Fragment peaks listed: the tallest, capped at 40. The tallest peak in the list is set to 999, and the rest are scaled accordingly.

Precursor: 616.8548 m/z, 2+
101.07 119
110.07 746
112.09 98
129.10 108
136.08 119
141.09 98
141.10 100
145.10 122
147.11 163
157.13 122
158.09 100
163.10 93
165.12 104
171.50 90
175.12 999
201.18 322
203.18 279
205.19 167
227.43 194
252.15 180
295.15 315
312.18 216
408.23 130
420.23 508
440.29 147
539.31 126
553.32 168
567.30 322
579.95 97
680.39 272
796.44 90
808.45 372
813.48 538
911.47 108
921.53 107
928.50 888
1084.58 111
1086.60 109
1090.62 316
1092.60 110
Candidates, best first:
1) (itraq8)-DFIQLHR (0.99)
Mods: an iTRAQ 8-plex tag on the N-terminus | Error: -2.4 ppm | Matched intensity: 56% | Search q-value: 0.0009 | Species: Capra hircus | Neutral mass: 1231.695 Da | Order not fixed by the main ion series: none
Peak identities:
101.07 119 Imm-Q
110.07 746 Imm-H
112.09 98 Imm-R-NH3
129.10 108 none
136.08 119 none
141.09 98 none
141.10 100 none
145.10 122 none
147.11 163 none
157.13 122 none
158.09 100 y1-NH3
163.10 93 none
165.12 104 none
171.50 90 none
175.12 999 y1
201.18 322 none
203.18 279 none
205.19 167 none
227.43 194 none
252.15 180 none
295.15 315 y2-NH3
312.18 216 y2
408.23 130 y3-NH3
420.23 508 b1
440.29 147 none
539.31 126 a2
553.32 168 y4
567.30 322 b2
579.95 97 none
680.39 272 b3
796.44 90 y6-NH3
808.45 372 b4
813.48 538 y6
911.47 108 none
921.53 107 b5
928.50 888 none
1084.58 111 none
1086.60 109 none
1090.62 316 none
1092.60 110 none

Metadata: The specimen is from Capra hircus. The sample: strain: Anhui white goat; material: ovary; itraq mix: prepubertal and pubertal ovaries. Proteolysis: trypsin. The peptides were measured on Q Exactive HF.